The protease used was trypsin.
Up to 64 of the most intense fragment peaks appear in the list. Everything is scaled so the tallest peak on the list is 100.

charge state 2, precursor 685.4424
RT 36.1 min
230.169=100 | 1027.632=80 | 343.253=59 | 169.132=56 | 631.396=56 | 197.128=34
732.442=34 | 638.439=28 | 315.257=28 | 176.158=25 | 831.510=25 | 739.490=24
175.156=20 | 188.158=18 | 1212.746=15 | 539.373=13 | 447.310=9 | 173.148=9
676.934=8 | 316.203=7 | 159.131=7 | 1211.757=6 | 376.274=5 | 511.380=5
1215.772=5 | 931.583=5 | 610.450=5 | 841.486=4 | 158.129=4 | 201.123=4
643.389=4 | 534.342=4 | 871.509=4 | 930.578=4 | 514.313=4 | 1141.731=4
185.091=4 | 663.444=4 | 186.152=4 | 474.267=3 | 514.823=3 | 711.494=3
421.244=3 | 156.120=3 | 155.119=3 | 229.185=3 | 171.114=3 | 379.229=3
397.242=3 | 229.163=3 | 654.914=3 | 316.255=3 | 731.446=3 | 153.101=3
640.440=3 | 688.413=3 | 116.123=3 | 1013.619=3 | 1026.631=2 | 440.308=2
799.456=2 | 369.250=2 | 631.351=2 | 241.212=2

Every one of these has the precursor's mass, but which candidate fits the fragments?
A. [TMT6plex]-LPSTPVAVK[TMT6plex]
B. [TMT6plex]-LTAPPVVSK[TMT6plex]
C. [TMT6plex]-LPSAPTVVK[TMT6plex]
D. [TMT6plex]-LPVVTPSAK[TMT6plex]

D, sequence [TMT6plex]-LPVVTPSAK[TMT6plex].

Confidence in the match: very high
What each peak is: internal-PV-CO 169.132, internal-PS 185.091, internal-PV 197.128, internal-VT 201.123, cleaved tag 230.169, a1 315.257, y4++ 316.203, b1 343.253, y1 376.274, internal-PVVT 397.242, b2 440.308, y2 447.310, a3 511.380, y8++ 514.313, y3 534.342, b3 539.373, a4 610.450, y4 631.396, b4 638.439, parent-NH3++ 676.934, a5 711.494, y5 732.442, b5 739.490, y6 831.510, y7 930.578, y8 1027.632